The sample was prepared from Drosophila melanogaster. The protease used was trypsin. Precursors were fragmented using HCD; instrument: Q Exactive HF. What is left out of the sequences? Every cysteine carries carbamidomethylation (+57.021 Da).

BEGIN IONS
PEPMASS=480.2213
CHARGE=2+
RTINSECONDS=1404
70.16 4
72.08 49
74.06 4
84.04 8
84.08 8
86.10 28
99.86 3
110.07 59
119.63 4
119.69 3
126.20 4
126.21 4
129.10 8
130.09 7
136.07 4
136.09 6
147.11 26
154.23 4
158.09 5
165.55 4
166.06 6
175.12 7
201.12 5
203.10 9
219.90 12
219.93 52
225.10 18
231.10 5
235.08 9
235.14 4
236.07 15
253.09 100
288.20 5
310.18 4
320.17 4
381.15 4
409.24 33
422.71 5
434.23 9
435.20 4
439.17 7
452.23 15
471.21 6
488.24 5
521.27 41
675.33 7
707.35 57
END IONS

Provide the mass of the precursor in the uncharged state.
Result 958.428 Da; calc: (m/z − 1.00728) × 2.

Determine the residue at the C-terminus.
Arginine, symbol R.

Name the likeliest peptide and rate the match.
DHWSTGTR, very strong

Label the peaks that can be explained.
b2	253.09
H immonium	110.07
y6	707.35
y5	521.27
a2	225.10
b2-18	235.08
b3	439.17
y1	175.12
p-18^2	471.21
y1-17	158.09
y7^2	422.71
T immonium	74.06

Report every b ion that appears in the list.
b2 and b3.

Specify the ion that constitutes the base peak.
m/z 253.09 is identified as b2, representing the first 2 residues (DH), charge 1+.

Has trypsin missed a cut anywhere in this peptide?
Zero missed sites.

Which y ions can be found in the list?
y1, y5, y6 and y7.